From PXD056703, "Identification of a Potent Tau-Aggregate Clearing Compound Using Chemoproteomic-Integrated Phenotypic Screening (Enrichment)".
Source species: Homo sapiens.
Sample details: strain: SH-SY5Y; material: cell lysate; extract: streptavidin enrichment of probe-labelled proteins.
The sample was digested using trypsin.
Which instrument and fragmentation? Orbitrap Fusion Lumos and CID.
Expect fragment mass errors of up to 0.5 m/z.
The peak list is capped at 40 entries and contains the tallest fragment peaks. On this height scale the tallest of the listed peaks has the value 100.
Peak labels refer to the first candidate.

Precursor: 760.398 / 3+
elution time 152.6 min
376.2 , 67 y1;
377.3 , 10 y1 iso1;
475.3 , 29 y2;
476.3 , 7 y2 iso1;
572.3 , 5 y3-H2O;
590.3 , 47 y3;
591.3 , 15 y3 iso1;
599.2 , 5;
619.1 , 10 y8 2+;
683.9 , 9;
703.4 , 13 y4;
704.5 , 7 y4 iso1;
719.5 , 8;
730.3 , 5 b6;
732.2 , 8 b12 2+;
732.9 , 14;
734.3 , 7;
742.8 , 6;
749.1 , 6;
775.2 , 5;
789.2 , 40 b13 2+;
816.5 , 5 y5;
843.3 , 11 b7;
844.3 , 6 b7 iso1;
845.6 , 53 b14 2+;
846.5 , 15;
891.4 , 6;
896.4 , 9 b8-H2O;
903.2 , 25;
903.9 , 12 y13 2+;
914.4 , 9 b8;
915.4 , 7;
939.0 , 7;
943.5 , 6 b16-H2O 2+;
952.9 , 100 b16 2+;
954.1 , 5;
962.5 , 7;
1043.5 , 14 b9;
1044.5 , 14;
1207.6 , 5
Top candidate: DVMQQQLAEYQELLDVK[TMT6plex]
Confidence: almost certain
Calculated monoisotopic mass: 2278.1718 Da
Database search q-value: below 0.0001
From protein: Lamin-B2 (LMNB2, Q03252)
Location: 365-381
Species: Homo sapiens
Residues the ladder does not order: D1-Q4, Y10-E12